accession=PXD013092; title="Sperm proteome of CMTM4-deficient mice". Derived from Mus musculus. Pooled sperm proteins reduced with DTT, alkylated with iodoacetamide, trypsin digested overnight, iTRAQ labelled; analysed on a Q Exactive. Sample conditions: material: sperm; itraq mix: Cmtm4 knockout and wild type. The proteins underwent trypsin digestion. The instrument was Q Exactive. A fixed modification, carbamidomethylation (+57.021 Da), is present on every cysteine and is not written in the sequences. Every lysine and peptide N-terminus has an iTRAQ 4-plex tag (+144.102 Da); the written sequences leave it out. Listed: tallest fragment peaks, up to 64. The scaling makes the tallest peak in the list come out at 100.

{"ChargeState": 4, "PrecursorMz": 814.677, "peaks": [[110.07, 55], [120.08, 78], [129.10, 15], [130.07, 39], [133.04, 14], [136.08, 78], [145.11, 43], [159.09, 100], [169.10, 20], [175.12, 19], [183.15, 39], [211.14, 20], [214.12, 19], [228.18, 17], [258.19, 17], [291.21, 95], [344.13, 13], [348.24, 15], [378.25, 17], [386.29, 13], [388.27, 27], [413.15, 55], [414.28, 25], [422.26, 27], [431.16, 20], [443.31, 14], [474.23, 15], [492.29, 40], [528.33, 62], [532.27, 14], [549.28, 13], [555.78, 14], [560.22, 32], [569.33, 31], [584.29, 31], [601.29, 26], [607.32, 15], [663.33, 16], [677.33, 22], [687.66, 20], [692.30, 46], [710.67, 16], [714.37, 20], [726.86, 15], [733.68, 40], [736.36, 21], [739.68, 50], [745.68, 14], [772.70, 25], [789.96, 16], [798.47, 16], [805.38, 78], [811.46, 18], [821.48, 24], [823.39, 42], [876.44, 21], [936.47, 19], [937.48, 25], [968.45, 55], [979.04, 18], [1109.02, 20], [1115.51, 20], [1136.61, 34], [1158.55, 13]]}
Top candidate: VQCCLYFIAPSGHGLKPLDIEFMK (0.90)
Mods: only the fixed ones
Monoisotopic mass: 3254.7020 Da
Bond coverage: 12 of 23
From protein: Septin-7 (Septin7, O55131)
Protein positions: 157-180
Protein's organism: Mus musculus
Precursor neutral mass: 3254.679 Da
Order taken from the database: V1-C3, I8-A9, P10-H13, G14-K16, P17-D19, I20-E21
Fragment annotation:
291.21 → y1
422.26 → y2
569.33 → y3
811.46 → y5
1136.61 → y8
789.96 → y11²⁺
979.04 → y15²⁺
532.27 → b3
692.30 → b4
805.38 → b5
968.45 → b6
1115.51 → b7
443.31 → GLK internal
549.28 → PSGHGL internal
110.07 → immonium H
120.08 → immonium F
133.04 → immonium C(cam)
136.08 → immonium Y
145.11 → whole tag